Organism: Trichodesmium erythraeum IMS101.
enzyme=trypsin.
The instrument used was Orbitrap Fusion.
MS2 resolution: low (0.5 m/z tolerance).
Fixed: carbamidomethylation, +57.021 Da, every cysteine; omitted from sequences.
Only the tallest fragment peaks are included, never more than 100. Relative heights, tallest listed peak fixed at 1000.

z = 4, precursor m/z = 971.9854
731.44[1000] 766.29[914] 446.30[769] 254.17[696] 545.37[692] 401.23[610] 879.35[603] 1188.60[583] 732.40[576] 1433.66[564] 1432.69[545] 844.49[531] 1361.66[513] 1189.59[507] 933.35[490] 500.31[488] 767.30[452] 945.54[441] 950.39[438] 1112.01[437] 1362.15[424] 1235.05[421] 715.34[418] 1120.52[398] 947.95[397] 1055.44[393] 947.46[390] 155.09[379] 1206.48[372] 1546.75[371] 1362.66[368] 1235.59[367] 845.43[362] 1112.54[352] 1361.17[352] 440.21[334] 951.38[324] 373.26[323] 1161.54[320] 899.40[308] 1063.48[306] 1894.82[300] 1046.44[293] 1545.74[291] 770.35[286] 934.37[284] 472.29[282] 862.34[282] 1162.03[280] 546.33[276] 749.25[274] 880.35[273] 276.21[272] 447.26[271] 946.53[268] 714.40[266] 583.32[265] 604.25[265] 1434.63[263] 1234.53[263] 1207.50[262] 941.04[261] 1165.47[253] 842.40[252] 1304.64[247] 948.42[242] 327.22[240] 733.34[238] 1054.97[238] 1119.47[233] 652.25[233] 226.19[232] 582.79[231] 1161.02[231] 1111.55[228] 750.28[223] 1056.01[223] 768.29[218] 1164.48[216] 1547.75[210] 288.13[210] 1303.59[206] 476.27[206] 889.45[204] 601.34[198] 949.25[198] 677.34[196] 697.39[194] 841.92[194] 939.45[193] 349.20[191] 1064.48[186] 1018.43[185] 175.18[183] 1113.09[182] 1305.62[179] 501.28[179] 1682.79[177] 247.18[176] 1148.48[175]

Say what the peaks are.
| m/z | ion |
|---|---|
| 175.18 | y1 |
| 288.13 | y2 |
| 446.30 | y4 |
| 545.37 | y5 |
| 731.44 | y6 |
| 844.49 | y7 |
| 945.54 | y8 |
| 1188.60 | y10 |
| 1303.59 | y11 |
| 1432.69 | y12 |
| 1545.74 | y13 |
| 1682.79 | y14 |
| 841.92 | y14²⁺ |
| 947.46 | y16²⁺ |
| 1055.44 | y18²⁺ |
| 1112.01 | y19²⁺ |
| 1161.02 | y20²⁺ |
| 1235.05 | y21²⁺ |
| 1361.66 | y24²⁺ |
| 276.21 | b2 |
| 652.25 | b5 |
| 766.29 | b6 |
| 879.35 | b7 |
| 950.39 | b8 |
| 1063.48 | b9 |
| 1164.48 | b10 |
| 582.79 | b10²⁺ |
| 939.45 | b17²⁺ |
| 714.40 | y6-NH3 |
| 749.25 | b6-NH3 |
| 862.34 | b7-NH3 |
| 933.35 | b8-NH3 |
| 1046.44 | b9-NH3 |
| 1546.75 | b14-H2O |
| 1162.03 | b21-NH3²⁺ or b21-H2O²⁺ |
| 447.26 | y4 M+1 |
| 546.33 | y5 M+1 |
| 732.40 | y6 M+1 |
| 767.30 | b6 M+1 |
| 845.43 | y7 M+1 |
| 880.35 | b7 M+1 |
| 934.37 | b8-NH3 M+1 |
| 946.53 | y8 M+1 |
| 951.38 | b8 M+1 |
| 1064.48 | b9 M+1 |
| 1189.59 | y10 M+1 |
| 1433.66 | y12 M+1 |

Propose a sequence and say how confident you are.
1. FQM[Oxidation]NDNIAITPGVFVITNPNHIEDNETLWVGTIR, probability 99%